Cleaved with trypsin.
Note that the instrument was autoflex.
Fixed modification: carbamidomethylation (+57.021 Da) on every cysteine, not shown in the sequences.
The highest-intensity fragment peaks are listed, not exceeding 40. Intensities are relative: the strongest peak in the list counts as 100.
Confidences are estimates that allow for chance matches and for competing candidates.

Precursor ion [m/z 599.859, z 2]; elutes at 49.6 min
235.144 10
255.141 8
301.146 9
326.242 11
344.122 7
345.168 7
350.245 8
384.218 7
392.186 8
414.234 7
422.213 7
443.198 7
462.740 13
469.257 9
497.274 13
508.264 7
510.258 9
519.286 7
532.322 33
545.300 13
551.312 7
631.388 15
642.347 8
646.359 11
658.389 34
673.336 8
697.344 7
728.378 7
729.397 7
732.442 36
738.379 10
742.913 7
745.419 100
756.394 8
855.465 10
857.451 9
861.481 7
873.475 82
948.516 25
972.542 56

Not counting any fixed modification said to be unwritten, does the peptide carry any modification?
Modifications to report: none.

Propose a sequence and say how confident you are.
LLVQSIELQR 99%

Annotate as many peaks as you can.
b(3) (326.242), y(4) (545.300), y(5) (658.389), y(6) (745.419), y(7)-H2O (855.465), y(7) (873.475), y(8) (972.542)

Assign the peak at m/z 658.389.
The m/z 658.389 peak is y(5), meaning the last 5 residues (IELQR), charge 1+.

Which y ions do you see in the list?
y4, y5, y6, y7 and y8.

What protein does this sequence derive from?
Vam6/Vps39-like protein (VPS39, Q96JC1), residues 274 to 283.

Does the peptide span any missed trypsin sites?
No site was missed.